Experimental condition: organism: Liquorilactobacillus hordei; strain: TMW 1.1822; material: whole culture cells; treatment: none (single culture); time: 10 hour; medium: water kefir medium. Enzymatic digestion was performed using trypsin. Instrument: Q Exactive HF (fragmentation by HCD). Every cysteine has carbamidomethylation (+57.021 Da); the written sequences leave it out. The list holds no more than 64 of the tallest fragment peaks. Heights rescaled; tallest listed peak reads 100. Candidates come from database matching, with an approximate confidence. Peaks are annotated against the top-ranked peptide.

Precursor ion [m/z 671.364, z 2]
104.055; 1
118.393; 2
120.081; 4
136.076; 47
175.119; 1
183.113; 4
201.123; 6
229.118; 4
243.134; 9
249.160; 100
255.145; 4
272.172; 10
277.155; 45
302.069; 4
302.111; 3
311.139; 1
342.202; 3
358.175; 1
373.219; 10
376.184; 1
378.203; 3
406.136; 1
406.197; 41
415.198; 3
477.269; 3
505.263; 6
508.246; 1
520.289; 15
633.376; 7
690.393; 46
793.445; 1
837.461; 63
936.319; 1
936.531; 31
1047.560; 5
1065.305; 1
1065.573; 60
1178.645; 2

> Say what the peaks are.
120.081 imm F, 136.076 imm Y, 175.119 y1, 201.123 int EV-CO, 229.118 int EV, 243.134 int IE, 249.160 a2, 255.145 y2-NH3, 272.172 y2, 277.155 b2, 342.202 int IEV, 358.175 int EVF-H2O, 373.219 y3, 376.184 int EVF, 378.203 a3, 406.197 b3, 477.269 a4, 505.263 b4, 520.289 y4, 633.376 y5, 690.393 y6, 837.461 y7, 936.531 y8, 1047.560 y9-H2O, 1065.573 y9

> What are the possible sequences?
YIEVFGLFTPR
Probability correct: 99%

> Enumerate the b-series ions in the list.
b2, b3 and b4.

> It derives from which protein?
NADPH-dependent 7-cyano-7-deazaguanine reductase (queF, A0A3S6QVR3, Liquorilactobacillus hordei), residues 121 to 131.

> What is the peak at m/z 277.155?
The ion at m/z 277.155 is b2, corresponding to the first 2 residues (YI), charge 1+.

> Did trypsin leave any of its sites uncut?
No, none.